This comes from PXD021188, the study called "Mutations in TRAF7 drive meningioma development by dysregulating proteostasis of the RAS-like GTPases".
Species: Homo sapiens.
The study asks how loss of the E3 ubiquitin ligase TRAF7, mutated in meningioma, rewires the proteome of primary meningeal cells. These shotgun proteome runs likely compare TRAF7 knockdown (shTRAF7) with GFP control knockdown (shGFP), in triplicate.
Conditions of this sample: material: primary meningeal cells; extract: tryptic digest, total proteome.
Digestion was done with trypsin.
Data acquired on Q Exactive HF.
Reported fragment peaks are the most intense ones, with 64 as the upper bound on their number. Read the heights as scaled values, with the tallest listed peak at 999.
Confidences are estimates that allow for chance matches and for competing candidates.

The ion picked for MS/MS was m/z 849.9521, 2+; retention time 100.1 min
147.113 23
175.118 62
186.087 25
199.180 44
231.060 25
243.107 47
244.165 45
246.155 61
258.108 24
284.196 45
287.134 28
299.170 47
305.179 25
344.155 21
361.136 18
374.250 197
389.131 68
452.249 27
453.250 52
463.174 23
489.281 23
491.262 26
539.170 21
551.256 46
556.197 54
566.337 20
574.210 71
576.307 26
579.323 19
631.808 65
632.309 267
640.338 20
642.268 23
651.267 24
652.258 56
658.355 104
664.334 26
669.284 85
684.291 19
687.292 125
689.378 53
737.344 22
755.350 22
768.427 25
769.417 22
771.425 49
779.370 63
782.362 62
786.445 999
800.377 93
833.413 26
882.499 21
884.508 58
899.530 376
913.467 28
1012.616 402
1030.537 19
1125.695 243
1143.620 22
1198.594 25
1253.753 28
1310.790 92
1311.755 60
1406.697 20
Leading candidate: DDGTGQLLLPLSDARK
Confidence: 99%
Formula: C72H123N21O26
Calculated monoisotopic mass: 1697.8948 Da
Share of listed intensity explained: 67%
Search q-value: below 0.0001
From protein: Plectin (PLEC, Q15149)
Location: 4004-4019
Observed mass: 1697.890 Da
Assignments: 147.113 is y1, 186.087 is internal-GQ, 231.060 is b2, 287.134 is internal-TGQ, 299.170 is internal-GQL, 344.155 is internal-GTGQ, 361.136 is a4, 374.250 is y3, 389.131 is b4, 489.281 is y4, 556.197 is b6-H2O, 574.210 is b6, 576.307 is y5, 640.338 is internal-PLSDAR, 669.284 is b7-H2O, 687.292 is b7, 768.427 is y7-H2O, 769.417 is y7-NH3, 782.362 is b8-H2O, 786.445 is y7, 800.377 is b8, 882.499 is y8-NH3, 899.530 is y8, 913.467 is b9, 1012.616 is y9, 1125.695 is y10, 1253.753 is y11, 1310.790 is y12